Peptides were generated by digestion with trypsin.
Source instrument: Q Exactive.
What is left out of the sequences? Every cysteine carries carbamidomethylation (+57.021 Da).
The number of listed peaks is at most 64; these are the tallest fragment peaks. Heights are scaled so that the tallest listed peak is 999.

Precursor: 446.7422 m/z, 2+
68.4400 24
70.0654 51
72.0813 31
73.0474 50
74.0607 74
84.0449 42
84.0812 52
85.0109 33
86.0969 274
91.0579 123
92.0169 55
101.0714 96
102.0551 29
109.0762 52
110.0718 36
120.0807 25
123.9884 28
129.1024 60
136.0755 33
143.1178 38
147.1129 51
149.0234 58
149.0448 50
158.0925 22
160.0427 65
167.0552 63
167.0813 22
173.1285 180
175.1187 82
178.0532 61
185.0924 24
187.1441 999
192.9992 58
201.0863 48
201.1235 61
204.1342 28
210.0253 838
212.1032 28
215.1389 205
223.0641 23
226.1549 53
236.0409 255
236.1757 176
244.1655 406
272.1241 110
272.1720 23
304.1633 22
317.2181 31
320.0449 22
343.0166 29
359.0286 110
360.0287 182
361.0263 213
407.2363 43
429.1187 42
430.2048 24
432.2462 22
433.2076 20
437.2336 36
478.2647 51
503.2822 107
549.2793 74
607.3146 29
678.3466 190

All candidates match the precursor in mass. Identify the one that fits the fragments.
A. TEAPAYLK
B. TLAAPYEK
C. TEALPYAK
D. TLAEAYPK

D (TLAEAYPK).

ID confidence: very high, 99%
Peak labels: imm(P) 70.0654; a1 74.0607; imm(E-H2O) 84.0449; imm(K-NH3) 84.0812; imm(L/I) 86.0969; imm(E) 102.0551; y1-H2O 129.1024; imm(Y) 136.0755; y1 147.1129; a2 187.1441; b2 215.1389; y2-H2O 226.1549; y2 244.1655; AEA internal 272.1241; y5++ 304.1633; y3 407.2363; y4 478.2647; y5 607.3146; y6 678.3466